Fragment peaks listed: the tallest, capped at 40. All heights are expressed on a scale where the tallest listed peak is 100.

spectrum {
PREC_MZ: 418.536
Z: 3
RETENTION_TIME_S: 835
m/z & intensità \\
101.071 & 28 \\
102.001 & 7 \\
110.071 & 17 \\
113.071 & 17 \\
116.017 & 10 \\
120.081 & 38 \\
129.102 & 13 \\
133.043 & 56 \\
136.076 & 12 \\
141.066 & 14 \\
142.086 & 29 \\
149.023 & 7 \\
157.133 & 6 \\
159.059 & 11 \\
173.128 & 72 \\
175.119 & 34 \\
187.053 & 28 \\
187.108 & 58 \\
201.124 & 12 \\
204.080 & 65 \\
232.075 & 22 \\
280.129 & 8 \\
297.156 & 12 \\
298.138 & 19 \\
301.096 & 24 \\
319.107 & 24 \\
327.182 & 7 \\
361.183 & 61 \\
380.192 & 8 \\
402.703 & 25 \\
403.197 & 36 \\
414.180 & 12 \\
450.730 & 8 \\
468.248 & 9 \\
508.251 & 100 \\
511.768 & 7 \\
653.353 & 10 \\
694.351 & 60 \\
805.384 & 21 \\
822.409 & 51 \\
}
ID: C[Carbamidomethyl]ASLQK[Carboxymethyl]FGER
ID confidence: very low
Other candidates: C[Carbamidomethyl]ASIQK[Carboxymethyl]FGER - very low
The I/L forms fit the peaks equally well.
Precursor neutral mass: 1252.586 Da
Marked peaks (best match): y_4 at 508.251, internal SL-CO at 173.128, a_2 at 204.080, y_3 at 361.183, y_5 at 694.351, a_1 at 133.043, y_6 at 822.409, F immonium at 120.081, y_6-NH3^2 at 403.197, y_1 at 175.119, Q immonium at 101.071, y_6-H2O^2 at 402.703, b_3 at 319.107, b_3-H2O at 301.096, b_2 at 232.075, y_6-NH3 at 805.384, b_4-H2O at 414.180, internal SL at 201.124, y_7^2 at 468.248, y_8^2 at 511.768

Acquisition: Sample: Homo sapiens. Recorded for this sample: material: ancient tooth. Digestion of the proteins employed trypsin. For these measurements the instrument was Orbitrap Exploris 480.